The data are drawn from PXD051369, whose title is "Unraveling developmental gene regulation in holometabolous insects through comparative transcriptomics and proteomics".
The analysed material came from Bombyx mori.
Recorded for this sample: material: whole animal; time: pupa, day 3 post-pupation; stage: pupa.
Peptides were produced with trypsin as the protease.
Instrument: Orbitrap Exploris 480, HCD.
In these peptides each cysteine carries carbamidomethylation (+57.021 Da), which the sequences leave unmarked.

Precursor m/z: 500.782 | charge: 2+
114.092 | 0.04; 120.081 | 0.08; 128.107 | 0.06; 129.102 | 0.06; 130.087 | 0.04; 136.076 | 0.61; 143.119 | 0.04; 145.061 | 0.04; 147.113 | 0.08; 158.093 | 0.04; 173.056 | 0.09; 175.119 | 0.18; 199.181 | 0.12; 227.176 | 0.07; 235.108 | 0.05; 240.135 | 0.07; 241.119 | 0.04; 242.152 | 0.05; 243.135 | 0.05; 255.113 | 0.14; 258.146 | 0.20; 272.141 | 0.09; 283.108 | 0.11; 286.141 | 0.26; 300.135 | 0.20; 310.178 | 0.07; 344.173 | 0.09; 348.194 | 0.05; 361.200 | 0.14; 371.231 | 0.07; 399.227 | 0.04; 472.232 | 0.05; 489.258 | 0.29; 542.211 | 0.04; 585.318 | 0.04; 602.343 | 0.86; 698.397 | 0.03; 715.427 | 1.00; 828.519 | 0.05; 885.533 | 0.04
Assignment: N(+0.98)GIILQWR [0.99]
Molecular formula: C46H73N13O12; Bond coverage: 7 of 7; Protein match: Hemocytin (P98092)
Fragment matches: 175.119 y1, 361.200 y2, 489.258 y3, 602.343 y4, 715.427 y5, 828.519 y6, 885.533 y7, 173.056 b2, 286.141 b3, 399.227 b4, 158.093 y1-17, 344.173 y2-17, 472.232 y3-17, 585.318 y4-17, 698.397 y5-17, 145.061 a2, 258.146 a3, 371.231 a4, 199.181 int II-28, 227.176 int II, 242.152 int LQ